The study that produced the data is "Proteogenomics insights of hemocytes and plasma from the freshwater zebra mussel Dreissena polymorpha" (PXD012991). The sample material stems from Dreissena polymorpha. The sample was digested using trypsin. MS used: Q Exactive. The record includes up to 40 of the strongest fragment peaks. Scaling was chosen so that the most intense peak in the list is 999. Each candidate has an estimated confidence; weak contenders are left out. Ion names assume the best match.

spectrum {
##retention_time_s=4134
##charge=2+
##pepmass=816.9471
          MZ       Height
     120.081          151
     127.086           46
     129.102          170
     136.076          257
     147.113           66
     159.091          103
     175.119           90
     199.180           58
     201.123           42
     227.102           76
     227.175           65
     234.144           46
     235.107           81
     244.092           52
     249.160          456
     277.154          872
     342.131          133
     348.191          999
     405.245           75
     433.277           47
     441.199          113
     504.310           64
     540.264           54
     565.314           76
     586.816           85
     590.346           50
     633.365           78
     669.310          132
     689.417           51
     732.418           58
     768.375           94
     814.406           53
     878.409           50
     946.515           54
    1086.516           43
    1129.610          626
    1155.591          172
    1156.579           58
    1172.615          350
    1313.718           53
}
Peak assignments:
348.19,b3+
277.15,b2+
249.16,a2+
1172.62,y10+
136.08,immonium Y
1155.59,y10-NH3+
129.10,y1-H2O+
342.13,int(PED)
669.31,int(PEDVVE)
441.20,int(PEDV)
586.82,y10++
235.11,int(YA)
227.10,int(PE)
405.25,y3+
147.11,y1+
504.31,y4+
732.42,y6+
540.26,int(PEDVV)
946.52,y8+
234.14,y2+
Candidate: IYALPEDVVEVK(+43.01)SK
Estimated probability: 90%
Modifications: carbamylation on K12
Elemental formula: C74H121N17O24
Theoretical neutral mass: 1631.8770 Da
Intensity explained: 70%
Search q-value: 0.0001
Source protein: Calponin-homology (CH) domain-containing protein (DPMN_006173, A0A9D4RV60)
Protein positions: 18-31
Neutral mass: 1631.880 Da
Order taken from the database: I1-Y2, P5-E6, D7-V8, V9-E10